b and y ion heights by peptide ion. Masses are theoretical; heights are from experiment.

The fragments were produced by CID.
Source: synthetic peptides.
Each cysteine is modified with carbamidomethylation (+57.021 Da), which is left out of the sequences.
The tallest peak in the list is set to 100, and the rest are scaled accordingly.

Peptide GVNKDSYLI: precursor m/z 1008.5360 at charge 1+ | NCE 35
399.235 4 b4
514.262 15 b5
601.294 9 b6
738.403 7 y6
764.357 58 b7
852.446 14 y7
877.441 100 b8

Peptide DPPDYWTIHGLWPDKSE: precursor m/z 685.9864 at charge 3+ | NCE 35
213.087 2 b2
381.177 1 y6++
534.759 2 y9++
563.254 1 b9++
575.267 10 y5
588.230 1 b5
641.825 4 y11++
648.306 17 b11++
734.865 3 y12++
741.346 9 b12++
761.346 4 y6
774.309 1 b6
816.396 9 y13++
873.910 4 y14++
874.430 5 y7
922.436 100 y15++
931.452 2 y8
954.949 2 b16++

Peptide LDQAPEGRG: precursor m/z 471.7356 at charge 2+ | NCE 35
229.118 7 b2
258.132 9 y5++
289.162 7 y3
357.177 33 b3
415.194 2 y8++
418.204 2 y4
428.214 43 b4
434.220 6 b8++
515.257 100 y5
586.294 29 y6
654.309 2 b6
714.353 10 y7
829.380 3 y8

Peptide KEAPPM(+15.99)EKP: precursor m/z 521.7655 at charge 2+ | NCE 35
244.166 31 y2
258.145 18 b2
329.182 85 b3
373.208 19 y3
426.235 21 b4
464.234 48 b8++
617.296 25 y5
670.323 57 b6
714.349 100 y6
785.386 98 y7
799.365 100 b7
914.429 51 y8
927.460 72 b8

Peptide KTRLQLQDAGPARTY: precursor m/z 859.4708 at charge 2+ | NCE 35
607.320 2 y5
627.394 1 b5
664.341 4 y6
718.410 6 b13++
735.378 100 y7
740.478 2 b6
744.900 4 y13++
768.934 9 b14++
795.423 3 y14++
850.405 14 y8
868.536 3 b7
978.464 2 y9
983.563 94 b8
1054.600 3 b9
1091.548 2 y10
1111.622 3 b10
1219.607 2 y11
1332.691 4 y12

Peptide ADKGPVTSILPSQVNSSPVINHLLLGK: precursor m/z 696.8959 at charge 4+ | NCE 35
426.591 5 y12+++
435.240 3 b9++
491.782 5 b10++
540.308 1 b11++
568.309 2 b6
595.866 3 y11++
601.676 48 y17+++
639.382 15 y12++
647.854 2 b13++
669.357 2 b7
680.445 1 y6
739.758 1 y21+++
745.938 3 y14++
756.389 2 b8
809.967 2 y15++
853.483 4 y16++
869.473 9 b9
902.010 100 y17++
958.552 9 y18++
982.557 10 b10

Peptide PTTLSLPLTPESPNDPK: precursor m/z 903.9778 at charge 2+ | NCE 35
413.239 4 b4
500.271 3 b5
570.288 4 y5
613.356 15 b6
657.320 5 y6
804.928 2 y15++
823.492 2 b8
883.416 29 y8
924.540 6 b9
984.463 7 y9
1097.547 2 y10
1150.635 1 b11
1194.600 100 y11
1237.667 2 b12
1307.684 7 y12
1394.716 7 y13
1563.790 16 b15

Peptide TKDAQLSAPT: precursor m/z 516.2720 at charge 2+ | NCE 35
217.118 70 y2
230.150 4 b2
272.640 1 b5++
288.155 18 y3
329.182 1 b6++
345.177 2 b3
372.698 1 b7++
375.187 10 y4
408.217 4 b8++
416.214 7 b4
456.743 32 b9++
465.748 10 y9++
488.271 59 y5
544.273 19 b5
616.330 6 y6
657.357 41 b6
687.367 3 y7
744.389 32 b7
802.394 5 y8
815.426 100 b8
912.479 2 b9

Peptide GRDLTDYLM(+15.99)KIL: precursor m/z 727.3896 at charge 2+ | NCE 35
245.186 1 y2
329.157 2 b3
373.281 2 y3
442.241 1 b4
520.316 2 y4
541.253 3 b9++
543.289 2 b5
605.300 9 b10++
620.828 10 y10++
658.315 24 b6
661.842 100 b11++
796.464 10 y6
821.379 6 b7
934.463 17 b8
1081.498 27 b9
1125.622 1 y9
1209.593 12 b10